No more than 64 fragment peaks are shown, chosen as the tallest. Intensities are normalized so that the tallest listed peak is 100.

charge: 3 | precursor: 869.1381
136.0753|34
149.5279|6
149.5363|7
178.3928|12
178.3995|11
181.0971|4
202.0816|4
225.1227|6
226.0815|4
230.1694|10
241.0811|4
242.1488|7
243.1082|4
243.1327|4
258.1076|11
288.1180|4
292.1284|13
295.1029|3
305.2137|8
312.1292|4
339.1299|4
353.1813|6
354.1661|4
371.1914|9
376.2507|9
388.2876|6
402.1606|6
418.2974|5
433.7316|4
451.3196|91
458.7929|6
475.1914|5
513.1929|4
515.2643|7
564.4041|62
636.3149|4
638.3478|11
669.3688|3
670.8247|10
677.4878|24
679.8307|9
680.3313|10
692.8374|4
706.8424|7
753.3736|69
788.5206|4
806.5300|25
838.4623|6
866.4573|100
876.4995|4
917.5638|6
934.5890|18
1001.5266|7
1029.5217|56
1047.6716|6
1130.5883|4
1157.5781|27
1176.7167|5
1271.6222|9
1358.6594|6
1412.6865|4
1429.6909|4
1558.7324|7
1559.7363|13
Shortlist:
1. [TMTpro]-AFDDIYQNSAELQELLK[TMTpro] (confidence 0.99)
Mods: a TMTpro tag on the N-terminus and a TMTpro tag on K17; Chemical formula: C105[13C]14H187N23[15N]4O37; Calculated monoisotopic mass: 2604.3932 Da; Precursor error: -0.3 ppm; Matched intensity: 81%; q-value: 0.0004; Order not shown by the fragments: F2-D3
Fragment ions: imm. Y (136.08), internal-NS (202.08), internal-EL-H2O (225.12), internal-LQ (242.15), internal-QN (243.11), internal-EL (243.13), internal-QE (258.11), internal-SAE (288.12), internal-YQ (292.13), intact tag (305.21), internal-ELQ-H2O (353.18), internal-ELQ (371.19), b1 (376.25), internal-NSAE (402.16), y1 (451.32), y5-H2O++ (458.79), y2 (564.40), b3 (638.35), y3 (677.49), b4 (753.37), y4-H2O (788.52), y4 (806.53), a5 (838.46), b5 (866.46), y5-NH3 (917.56), y5 (934.59), a6 (1001.53), b6 (1029.52), y6 (1047.67), b7 (1157.58), y7 (1176.72), b8 (1271.62), b9 (1358.66), b10 (1429.69), b11 (1558.73), b11 iso1 (1559.74)

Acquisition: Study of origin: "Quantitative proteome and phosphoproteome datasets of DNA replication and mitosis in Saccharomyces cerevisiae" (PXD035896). This one is from Saccharomyces cerevisiae. The sample: strain: W303; material: cells; genotype: wild type; medium: YEPD (yeast extract, peptone, glucose); method: TMT isobaric labelling. The digest was prepared with trypsin. Fragmentation used: HCD.